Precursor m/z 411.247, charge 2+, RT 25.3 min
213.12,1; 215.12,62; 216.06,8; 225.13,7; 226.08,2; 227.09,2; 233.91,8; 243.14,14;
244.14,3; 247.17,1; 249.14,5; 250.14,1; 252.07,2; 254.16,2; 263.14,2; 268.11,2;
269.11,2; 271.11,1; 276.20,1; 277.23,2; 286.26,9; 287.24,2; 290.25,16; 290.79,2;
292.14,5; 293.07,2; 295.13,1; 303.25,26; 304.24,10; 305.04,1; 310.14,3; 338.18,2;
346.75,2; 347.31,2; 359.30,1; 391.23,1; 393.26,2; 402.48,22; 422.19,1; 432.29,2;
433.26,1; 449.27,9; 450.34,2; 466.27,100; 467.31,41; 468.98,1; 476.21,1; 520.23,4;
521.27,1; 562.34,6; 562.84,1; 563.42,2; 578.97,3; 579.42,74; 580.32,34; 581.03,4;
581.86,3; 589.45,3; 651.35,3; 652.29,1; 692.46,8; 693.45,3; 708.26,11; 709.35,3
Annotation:
m/z 303.25: y3 +VGK
m/z 466.27: y4 +Y
m/z 233.91: y4++
m/z 579.42: y5 +L
m/z 290.25: y5++
m/z 347.31: y6++ +N
m/z 243.14: b2 +KN
m/z 286.26: y3-NH3
m/z 449.27: y4-NH3
m/z 562.34: y5-NH3
m/z 225.13: b2-H2O
m/z 215.12: a2
m/z 402.48: p-H2O++
m/z 450.34: y4-NH3 isotope
m/z 467.31: y4 isotope
m/z 580.32: y5 isotope
Potential peptides: {"KNLYVGK": "probable"}
Modifications: none
Molecular formula: C38H64N10O10
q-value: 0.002
Protein match: Mitochondrial uncoupling protein 1 (PUMP1, O81845)
Protein positions: 100-106
Organism: Arabidopsis thaliana
Measured neutral mass: 820.479 Da
Termini: one end was not made by the enzyme

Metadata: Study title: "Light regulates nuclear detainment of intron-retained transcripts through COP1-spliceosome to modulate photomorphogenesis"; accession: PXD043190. The sample was sourced from Arabidopsis thaliana. Conditions of this sample: genotype: DCS6 overexpression (YFP tag); treatment: immunoprecipitation bait DCS6 (YFP tag). Protein digestion was performed with trypsin. Instrument: Orbitrap Fusion (fragmentation by HCD). Expect fragment mass errors of up to 0.5 m/z.